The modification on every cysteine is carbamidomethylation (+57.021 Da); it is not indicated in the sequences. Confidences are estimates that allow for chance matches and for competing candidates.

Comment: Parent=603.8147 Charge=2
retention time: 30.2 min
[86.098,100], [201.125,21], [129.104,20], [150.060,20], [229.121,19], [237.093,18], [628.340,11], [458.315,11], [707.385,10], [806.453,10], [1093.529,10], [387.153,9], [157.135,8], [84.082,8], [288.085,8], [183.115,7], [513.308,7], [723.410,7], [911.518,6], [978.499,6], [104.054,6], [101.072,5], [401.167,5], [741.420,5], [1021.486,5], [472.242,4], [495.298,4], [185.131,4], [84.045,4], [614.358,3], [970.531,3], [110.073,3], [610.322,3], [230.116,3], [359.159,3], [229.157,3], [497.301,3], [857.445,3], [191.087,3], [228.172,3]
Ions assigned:
| m/z | ion |
|---|---|
| 150.060 | y1 +M |
| 237.093 | y2 +S |
| 707.385 | y6 |
| 806.453 | y7 +V |
| 978.499 | y9 +GD |
| 1093.529 | y10 +D |
| 229.121 | b2 +ID |
| 401.167 | b4 +GD |
| 628.340 | b6 +VK |
| 741.420 | b7 +L |
| 970.531 | b9 +TQ |
| 610.322 | b6-H2O |
| 723.410 | b7-H2O |
| 201.125 | a2 |
| 228.172 | int. VK |
| 230.116 | int. TQ |
| 288.085 | int. DGD |
| 387.153 | int. DGDV |
| 84.045 | immonium Q-NH3 |
| 84.082 | immonium K-NH3 |
| 86.098 | immonium L/I |
| 101.072 | immonium Q |
| 104.054 | immonium M |
Leading candidate: IDGDVKLTQSM
Match probability: 99%
Chemical formula: C50H87N13O19S | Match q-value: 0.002 | Protein match: Glutathione S-transferase class-mu 26 kDa isozyme (P08515) | Position in protein: 59-69 | Observed mass: 1205.615 Da | Specificity: one end was not made by the enzyme | Residues the ladder does not order: G3-D4, T8-Q9

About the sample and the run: The sample was prepared from Malus domestica. In vitro kinase reaction products separated by 10% SDS-PAGE and stained with Coomassie; in-gel chymotrypsin digestion; nanoflow UPLC on an in-house C18 column (6-95% acetonitrile); Q Exactive top-20 data-dependent acquisition. Experimental condition: extract: in-gel chymotrypsin digest. Enzymatic digestion was performed using chymotrypsin. MS/MS acquired on Q Exactive.